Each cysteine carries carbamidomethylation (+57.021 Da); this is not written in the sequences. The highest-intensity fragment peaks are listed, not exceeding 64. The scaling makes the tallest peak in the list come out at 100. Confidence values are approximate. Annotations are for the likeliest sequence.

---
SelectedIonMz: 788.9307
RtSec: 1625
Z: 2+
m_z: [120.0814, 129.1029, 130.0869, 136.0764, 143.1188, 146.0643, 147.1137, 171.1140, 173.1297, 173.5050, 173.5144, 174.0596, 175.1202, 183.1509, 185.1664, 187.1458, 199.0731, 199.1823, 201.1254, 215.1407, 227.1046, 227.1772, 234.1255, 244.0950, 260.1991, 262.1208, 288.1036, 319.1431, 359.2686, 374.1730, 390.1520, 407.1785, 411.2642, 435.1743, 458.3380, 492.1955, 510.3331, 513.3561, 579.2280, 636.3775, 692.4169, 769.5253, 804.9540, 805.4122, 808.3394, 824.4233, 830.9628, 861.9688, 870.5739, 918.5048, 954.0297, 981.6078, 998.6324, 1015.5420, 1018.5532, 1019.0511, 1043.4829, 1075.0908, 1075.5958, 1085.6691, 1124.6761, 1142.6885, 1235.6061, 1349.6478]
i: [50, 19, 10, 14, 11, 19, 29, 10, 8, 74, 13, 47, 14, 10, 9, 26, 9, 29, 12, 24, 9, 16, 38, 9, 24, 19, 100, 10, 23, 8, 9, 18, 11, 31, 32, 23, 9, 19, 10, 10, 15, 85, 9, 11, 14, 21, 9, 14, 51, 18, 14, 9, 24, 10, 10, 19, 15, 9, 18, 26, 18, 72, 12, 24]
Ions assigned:
147.1137  y1 +K
260.1991  y2 +L
359.2686  y3 +V
458.3380  y4 +V
769.5253  y7 +PTI
870.5739  y8 +T
998.6324  y9 +Q
1085.6691  y10 +S
1142.6885  y11 +G
174.0596  b1 +(ac)-M
288.1036  b2 +N
435.1743  b3 +F
492.1955  b4 +G
579.2280  b5 +S
808.3394  b7 +QT
129.1029  y1-H2O
130.0869  y1-NH3
981.6078  y9-NH3
1124.6761  y11-H2O
636.3775  y12-H2O(2+)
146.0643  a1
407.1785  a3
187.1458  internal TI-CO
215.1407  internal TI
234.1255  internal NF-CO
262.1208  internal NF
319.1431  internal NFG
374.1730  internal GSQT
411.2642  internal PTIV
510.3331  internal PTIVV
120.0814  immonium F
Candidates:
1. (ac)-MNFGSQTPTIVVLK, 99%
Mods: acetylation on the N-terminus | Molecular formula: C71H117N17O21S | Calculated mass: 1575.8331 Da | Mass error: +8.7 ppm | Source protein: T-complex protein 1 subunit eta (CCT7, P42943) | Protein positions: 1-14 | Neutral mass: 1575.847 Da

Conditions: Biological source: Saccharomyces cerevisiae. Digest: trypsin. The fragmentation method was HCD.